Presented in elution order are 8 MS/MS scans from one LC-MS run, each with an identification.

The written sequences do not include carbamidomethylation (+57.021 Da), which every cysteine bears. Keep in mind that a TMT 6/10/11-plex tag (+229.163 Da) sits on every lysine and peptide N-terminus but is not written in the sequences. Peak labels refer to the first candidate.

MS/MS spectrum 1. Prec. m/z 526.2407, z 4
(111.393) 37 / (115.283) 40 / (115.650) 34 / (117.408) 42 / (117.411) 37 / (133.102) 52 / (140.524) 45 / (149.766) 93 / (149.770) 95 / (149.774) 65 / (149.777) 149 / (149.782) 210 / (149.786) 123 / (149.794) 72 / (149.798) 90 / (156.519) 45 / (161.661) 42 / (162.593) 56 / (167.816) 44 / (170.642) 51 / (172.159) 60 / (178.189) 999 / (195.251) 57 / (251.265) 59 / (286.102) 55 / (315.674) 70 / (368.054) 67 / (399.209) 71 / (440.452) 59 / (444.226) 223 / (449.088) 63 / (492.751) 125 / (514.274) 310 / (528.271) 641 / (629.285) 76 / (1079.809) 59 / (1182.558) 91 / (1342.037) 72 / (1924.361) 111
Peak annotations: 399.209 -> y3 +HSR | 315.674 -> b3++ +ERD | 444.226 -> b6++ +EAG | 492.751 -> b7++ +P | 528.271 -> b8++ +A | 629.285 -> y5-CH4SO
Best candidate: ERDEAGPAPPCM(ox)M(ox)HSR 0.90
Explained intensity: 26%
Protein match: Tubulointerstitial nephritis antigen-like (TINAGL1, Q9GZM7)
Protein positions: 299-314

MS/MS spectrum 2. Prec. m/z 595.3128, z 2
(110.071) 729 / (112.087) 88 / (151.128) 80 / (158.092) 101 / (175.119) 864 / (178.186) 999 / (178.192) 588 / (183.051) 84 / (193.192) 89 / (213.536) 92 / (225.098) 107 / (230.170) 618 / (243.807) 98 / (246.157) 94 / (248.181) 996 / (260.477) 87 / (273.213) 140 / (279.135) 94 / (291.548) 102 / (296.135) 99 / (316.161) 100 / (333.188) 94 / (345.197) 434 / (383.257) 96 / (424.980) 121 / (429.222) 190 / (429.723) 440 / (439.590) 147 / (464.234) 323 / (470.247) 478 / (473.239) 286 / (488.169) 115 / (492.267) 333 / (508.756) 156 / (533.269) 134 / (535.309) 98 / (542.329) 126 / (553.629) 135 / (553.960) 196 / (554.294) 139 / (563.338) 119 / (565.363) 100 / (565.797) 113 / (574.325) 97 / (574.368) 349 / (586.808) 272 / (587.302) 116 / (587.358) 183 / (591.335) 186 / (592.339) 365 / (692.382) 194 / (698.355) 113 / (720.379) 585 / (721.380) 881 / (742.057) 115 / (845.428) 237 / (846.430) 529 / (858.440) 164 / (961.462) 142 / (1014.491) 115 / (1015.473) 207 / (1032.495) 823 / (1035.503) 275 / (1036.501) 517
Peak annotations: 175.119 -> y1 +R | 246.157 -> y2 +A | 333.188 -> y3 +S | 470.247 -> y4 +H | 698.355 -> y6 +VE | 845.428 -> y7 +F | 345.197 -> b1 +D | 492.267 -> b2 +F | 591.335 -> b3 +V | 720.379 -> b4 +E | 429.222 -> b5++ +H | 158.092 -> y1-NH3 | 316.161 -> y3-NH3 | 563.338 -> a3 | 692.382 -> a4 | 296.135 -> internal HSA | 110.071 -> Imm-H | 112.087 -> Imm-R-NH3 | 230.170 -> tag ion
Best candidate: DFVEHSAR 0.99
Explained intensity: 33%
Protein match: Phosphoenolpyruvate carboxykinase [GTP], mitochondrial (PCK2, Q16822)
Protein positions: 46-53

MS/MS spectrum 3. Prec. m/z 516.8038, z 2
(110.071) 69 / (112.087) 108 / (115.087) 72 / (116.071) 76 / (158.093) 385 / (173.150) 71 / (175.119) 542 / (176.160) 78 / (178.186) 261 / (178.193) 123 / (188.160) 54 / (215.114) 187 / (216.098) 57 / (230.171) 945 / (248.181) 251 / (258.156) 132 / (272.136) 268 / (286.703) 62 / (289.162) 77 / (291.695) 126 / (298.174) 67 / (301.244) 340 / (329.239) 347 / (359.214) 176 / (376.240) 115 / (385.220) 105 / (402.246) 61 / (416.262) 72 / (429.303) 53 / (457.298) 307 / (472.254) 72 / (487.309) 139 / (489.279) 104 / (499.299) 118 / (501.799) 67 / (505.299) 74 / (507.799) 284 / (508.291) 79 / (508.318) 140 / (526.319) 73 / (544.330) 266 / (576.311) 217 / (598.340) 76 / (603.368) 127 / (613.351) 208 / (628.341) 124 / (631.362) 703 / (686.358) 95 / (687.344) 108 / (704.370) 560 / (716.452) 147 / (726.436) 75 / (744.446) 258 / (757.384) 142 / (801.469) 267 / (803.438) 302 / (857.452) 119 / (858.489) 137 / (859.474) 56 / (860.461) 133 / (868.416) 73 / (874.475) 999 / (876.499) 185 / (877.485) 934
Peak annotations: 175.119 -> y1 +R | 289.162 -> y3 +GG | 402.246 -> y4 +L | 489.279 -> y5 +S | 576.311 -> y6 +S | 704.370 -> y7 +Q | 329.239 -> b1 +V | 457.298 -> b2 +Q | 544.330 -> b3 +S | 631.362 -> b4 +S | 744.446 -> b5 +L | 801.469 -> b6 +G | 858.489 -> b7 +G | 158.093 -> y1-NH3 | 215.114 -> y2-NH3 | 272.136 -> y3-NH3 | 385.220 -> y4-NH3 | 472.254 -> y5-NH3 | 686.358 -> y7-H2O | 687.344 -> y7-NH3 | 526.319 -> b3-H2O | 613.351 -> b4-H2O | 726.436 -> b5-H2O | 301.244 -> a1 | 429.303 -> a2 | 603.368 -> a4 | 716.452 -> a5 | 507.799 -> parent-H2O++ | 508.291 -> parent-NH3++ | 216.098 -> internal QS | 112.087 -> Imm-R-NH3 | 230.171 -> tag ion
Best candidate: VQSSLGGR 0.99
Explained intensity: 58%
Protein match: Long-chain-fatty-acid--CoA ligase 1 (ACSL1, P33121)
Protein positions: 420-427

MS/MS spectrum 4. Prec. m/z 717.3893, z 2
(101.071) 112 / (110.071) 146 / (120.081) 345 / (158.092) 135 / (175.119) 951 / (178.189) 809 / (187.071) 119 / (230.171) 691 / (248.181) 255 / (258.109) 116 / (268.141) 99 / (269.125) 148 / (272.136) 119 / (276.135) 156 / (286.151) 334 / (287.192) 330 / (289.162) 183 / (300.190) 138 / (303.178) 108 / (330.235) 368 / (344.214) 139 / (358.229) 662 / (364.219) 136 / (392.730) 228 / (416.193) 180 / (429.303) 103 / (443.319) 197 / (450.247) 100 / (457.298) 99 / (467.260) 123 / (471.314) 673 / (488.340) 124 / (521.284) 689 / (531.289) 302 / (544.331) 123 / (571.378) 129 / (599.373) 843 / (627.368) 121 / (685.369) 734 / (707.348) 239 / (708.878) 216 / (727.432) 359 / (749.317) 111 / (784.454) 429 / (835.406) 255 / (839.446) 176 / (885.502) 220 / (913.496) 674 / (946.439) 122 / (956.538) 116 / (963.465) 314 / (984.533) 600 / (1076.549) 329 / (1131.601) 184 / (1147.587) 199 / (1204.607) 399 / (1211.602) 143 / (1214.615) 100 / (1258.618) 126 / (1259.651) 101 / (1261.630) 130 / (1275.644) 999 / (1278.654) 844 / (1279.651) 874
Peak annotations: 175.119 -> y1 +R | 303.178 -> y2 +Q | 450.247 -> y3 +F | 521.284 -> y4 +A | 707.348 -> y6 +GE | 835.406 -> y7 +Q | 963.465 -> y8 +Q | 1076.549 -> y9 +L | 1147.587 -> y10 +A | 287.192 -> b1 +G | 358.229 -> b2 +A | 471.314 -> b3 +L | 599.373 -> b4 +Q | 727.432 -> b5 +Q | 784.454 -> b6 +G | 913.496 -> b7 +E | 984.533 -> b8 +A | 1131.601 -> b9 +F | 1259.651 -> b10 +Q | 158.092 -> y1-NH3 | 286.151 -> y2-NH3 | 946.439 -> y8-NH3 | 330.235 -> a2 | 443.319 -> a3 | 571.378 -> a4 | 885.502 -> a7 | 956.538 -> a8 | 708.878 -> parent-NH3++ | 187.071 -> internal GE | 258.109 -> internal GEA | 276.135 -> internal FQ | 101.071 -> Imm-Q | 120.081 -> Imm-F | 230.171 -> tag ion
Best candidate: GALQQGEAFQR 0.99
Explained intensity: 58%
Protein match: Pre-B-cell leukemia transcription factor-interacting protein 1 (PBXIP1, Q96AQ6)
Protein positions: 315-325

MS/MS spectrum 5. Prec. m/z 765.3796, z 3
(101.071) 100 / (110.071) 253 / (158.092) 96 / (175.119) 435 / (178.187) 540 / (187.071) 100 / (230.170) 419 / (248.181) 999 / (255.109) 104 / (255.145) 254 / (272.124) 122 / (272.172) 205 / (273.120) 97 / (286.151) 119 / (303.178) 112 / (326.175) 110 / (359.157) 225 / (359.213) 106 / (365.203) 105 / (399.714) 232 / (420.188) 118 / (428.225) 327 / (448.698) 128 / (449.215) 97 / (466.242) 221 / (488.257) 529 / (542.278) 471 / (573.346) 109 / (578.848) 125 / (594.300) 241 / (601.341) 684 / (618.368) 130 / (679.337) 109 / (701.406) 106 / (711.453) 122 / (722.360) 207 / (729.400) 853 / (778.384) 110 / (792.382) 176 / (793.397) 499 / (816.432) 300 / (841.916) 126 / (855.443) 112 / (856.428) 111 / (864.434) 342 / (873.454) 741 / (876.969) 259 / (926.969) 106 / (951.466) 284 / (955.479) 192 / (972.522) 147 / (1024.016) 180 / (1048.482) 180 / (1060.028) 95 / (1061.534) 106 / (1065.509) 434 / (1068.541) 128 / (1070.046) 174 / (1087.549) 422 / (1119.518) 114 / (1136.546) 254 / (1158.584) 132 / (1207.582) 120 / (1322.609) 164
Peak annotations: 175.119 -> y1 +R | 303.178 -> y2 +Q | 466.242 -> y3 +Y | 594.300 -> y4 +Q | 722.360 -> y5 +Q | 793.397 -> y6 +A | 864.434 -> y7 +A | 951.466 -> y8 +S | 1065.509 -> y9 +N | 1136.546 -> y10 +A | 1207.582 -> y11 +A | 1322.609 -> y12 +D | 359.213 -> b1 +E | 488.257 -> b2 +E | 601.341 -> b3 +L | 729.400 -> b4 +Q | 816.432 -> b5 +S | 873.454 -> b6 +G | 972.522 -> b7 +V | 1087.549 -> b8 +D | 1158.584 -> b9 +A | 158.092 -> y1-NH3 | 286.151 -> y2-NH3 | 449.215 -> y3-NH3 | 1048.482 -> y9-NH3 | 1119.518 -> y10-NH3 | 855.443 -> b6-H2O | 856.428 -> b6-NH3 | 573.346 -> a3 | 701.406 -> a4 | 187.071 -> internal DA | 255.109 -> internal QSG-H2O | 272.124 -> internal GVD | 273.120 -> internal QSG | 359.157 -> internal SGVD | 420.188 -> internal QQY | 101.071 -> Imm-Q | 230.170 -> tag ion
Best candidate: EELQSGVDAANSAAQQYQR 0.99
Explained intensity: 62%
Protein match: Ras GTPase-activating-like protein IQGAP1 (IQGAP1, P46940)
Protein positions: 369-387

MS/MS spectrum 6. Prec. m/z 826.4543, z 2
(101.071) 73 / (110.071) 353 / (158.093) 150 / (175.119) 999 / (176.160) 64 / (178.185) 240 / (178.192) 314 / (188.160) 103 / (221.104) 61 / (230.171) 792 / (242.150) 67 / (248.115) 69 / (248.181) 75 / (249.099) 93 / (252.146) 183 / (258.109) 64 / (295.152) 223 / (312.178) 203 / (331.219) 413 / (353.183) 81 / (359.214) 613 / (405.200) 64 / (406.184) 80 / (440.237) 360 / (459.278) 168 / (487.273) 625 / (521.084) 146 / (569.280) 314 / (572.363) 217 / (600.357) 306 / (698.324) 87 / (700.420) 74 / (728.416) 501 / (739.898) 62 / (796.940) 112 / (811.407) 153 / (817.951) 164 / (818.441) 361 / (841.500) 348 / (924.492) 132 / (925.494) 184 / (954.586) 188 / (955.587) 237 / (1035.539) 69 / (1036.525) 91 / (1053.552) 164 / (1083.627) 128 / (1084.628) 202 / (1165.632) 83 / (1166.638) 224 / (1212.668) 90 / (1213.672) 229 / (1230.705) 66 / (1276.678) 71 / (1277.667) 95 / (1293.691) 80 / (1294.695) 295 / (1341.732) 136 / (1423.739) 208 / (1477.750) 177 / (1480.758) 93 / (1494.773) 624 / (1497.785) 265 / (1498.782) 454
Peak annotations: 175.119 -> y1 +R | 312.178 -> y2 +H | 440.237 -> y3 +Q | 569.280 -> y4 +E | 698.324 -> y5 +E | 811.407 -> y6 +L | 924.492 -> y7 +L | 1165.632 -> y9 +LQ | 1293.691 -> y10 +Q | 359.214 -> b1 +E | 487.273 -> b2 +Q | 600.357 -> b3 +L | 728.416 -> b4 +Q | 841.500 -> b5 +L | 954.586 -> b6 +L | 1083.627 -> b7 +E | 1212.668 -> b8 +E | 158.093 -> y1-NH3 | 295.152 -> y2-NH3 | 1276.678 -> y10-NH3 | 331.219 -> a1 | 459.278 -> a2 | 572.363 -> a3 | 700.420 -> a4 | 242.150 -> internal QL | 258.109 -> internal EQ | 101.071 -> Imm-Q | 110.071 -> Imm-H | 230.171 -> tag ion
Best candidate: EQLQLLEEQHR 0.99
Explained intensity: 56%
Protein match: Plectin (PLEC, Q15149)
Protein positions: 2733-2743

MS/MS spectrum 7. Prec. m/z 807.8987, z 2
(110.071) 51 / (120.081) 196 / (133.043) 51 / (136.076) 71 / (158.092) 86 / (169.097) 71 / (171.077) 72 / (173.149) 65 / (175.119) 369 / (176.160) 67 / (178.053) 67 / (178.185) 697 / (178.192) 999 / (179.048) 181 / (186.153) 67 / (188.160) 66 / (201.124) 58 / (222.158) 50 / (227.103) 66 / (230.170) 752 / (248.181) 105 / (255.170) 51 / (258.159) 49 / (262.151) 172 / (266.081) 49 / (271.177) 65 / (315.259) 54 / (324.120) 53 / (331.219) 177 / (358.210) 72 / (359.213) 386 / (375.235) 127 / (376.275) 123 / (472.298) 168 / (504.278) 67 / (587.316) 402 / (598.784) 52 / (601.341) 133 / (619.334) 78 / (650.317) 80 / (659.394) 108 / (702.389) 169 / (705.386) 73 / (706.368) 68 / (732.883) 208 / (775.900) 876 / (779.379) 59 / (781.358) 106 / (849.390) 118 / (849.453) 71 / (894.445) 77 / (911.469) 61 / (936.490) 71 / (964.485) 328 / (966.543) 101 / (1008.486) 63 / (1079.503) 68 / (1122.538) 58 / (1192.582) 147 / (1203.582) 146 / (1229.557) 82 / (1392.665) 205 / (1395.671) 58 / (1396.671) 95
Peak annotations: 175.119 -> y1 +R | 375.235 -> y3 +SL | 504.278 -> y4 +E | 359.213 -> b1 +E | 472.298 -> b2 +I | 601.341 -> b3 +E | 702.389 -> b4 +T | 849.453 -> b5 +F | 964.485 -> b6 +D | 158.092 -> y1-NH3 | 271.177 -> y2-NH3 | 358.210 -> y3-NH3 | 587.316 -> y5-CH4SO | 1079.503 -> y9-CH4SO | 1192.582 -> y10-CH4SO | 331.219 -> a1 | 936.490 -> a6 | 775.900 -> parent-CH4SO++ | 120.081 -> Imm-F | 230.170 -> tag ion
Best candidate: EIETFDM(ox)ESLR 0.99
Explained intensity: 47%
Protein match: Serine/threonine-protein kinase TAO3 (TAOK3, Q9H2K8)
Protein positions: 871-881

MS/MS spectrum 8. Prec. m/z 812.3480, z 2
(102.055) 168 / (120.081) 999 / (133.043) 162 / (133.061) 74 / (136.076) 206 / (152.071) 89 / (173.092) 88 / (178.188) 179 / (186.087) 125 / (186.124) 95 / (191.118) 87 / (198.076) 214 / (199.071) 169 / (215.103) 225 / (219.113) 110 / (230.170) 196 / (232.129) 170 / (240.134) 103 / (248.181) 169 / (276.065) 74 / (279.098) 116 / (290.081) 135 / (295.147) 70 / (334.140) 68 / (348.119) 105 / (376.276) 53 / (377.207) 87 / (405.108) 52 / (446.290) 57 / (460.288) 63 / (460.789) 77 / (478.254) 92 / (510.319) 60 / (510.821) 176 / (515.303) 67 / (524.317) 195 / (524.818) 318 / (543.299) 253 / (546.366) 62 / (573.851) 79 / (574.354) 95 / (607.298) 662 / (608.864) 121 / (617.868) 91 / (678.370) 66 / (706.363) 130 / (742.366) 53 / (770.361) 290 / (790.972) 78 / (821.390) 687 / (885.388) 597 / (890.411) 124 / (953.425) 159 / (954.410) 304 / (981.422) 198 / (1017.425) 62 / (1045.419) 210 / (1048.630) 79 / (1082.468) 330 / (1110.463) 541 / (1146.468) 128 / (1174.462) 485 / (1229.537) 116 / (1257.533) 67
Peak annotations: 232.129 -> y2 +NV | 377.207 -> b1 +M(ox) | 478.254 -> b2 +T | 607.298 -> b3 +E | 770.361 -> b4 +Y | 885.388 -> b5 +D | 1045.419 -> b6 +C | 1174.462 -> b7 +E | 215.103 -> y2-NH3 | 543.299 -> b3-CH4SO | 706.363 -> b4-CH4SO | 821.390 -> b5-CH4SO | 981.422 -> b6-CH4SO | 1110.463 -> b7-CH4SO | 1257.533 -> b8-CH4SO | 742.366 -> a4 | 1017.425 -> a6 | 1146.468 -> a7 | 405.108 -> internal DCE | 102.055 -> Imm-E | 120.081 -> Imm-F | 133.043 -> Imm-C(cam) | 136.076 -> Imm-Y | 230.170 -> tag ion
Best candidate: M(ox)TEYDCEFANV 0.99
Explained intensity: 58%
Protein match: Dermatopontin (DPT, Q07507)
Protein positions: 191-201

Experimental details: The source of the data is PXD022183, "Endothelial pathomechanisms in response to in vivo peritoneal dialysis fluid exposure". Species: Homo sapiens. The study examines how exposure to conventional glucose-based peritoneal dialysis fluid changes the proteome of peritoneal vascular endothelium. Omental arterioles were micro-dissected from biopsies of children on peritoneal dialysis and of age-matched controls with normal renal function, then compared by TMT multiplexed proteomics; a parallel in vitro endothelial cell model tested dialysis fluid with and without alanyl-glutamine. The protease here was trypsin. Instrument: Q Exactive (fragmentation by HCD).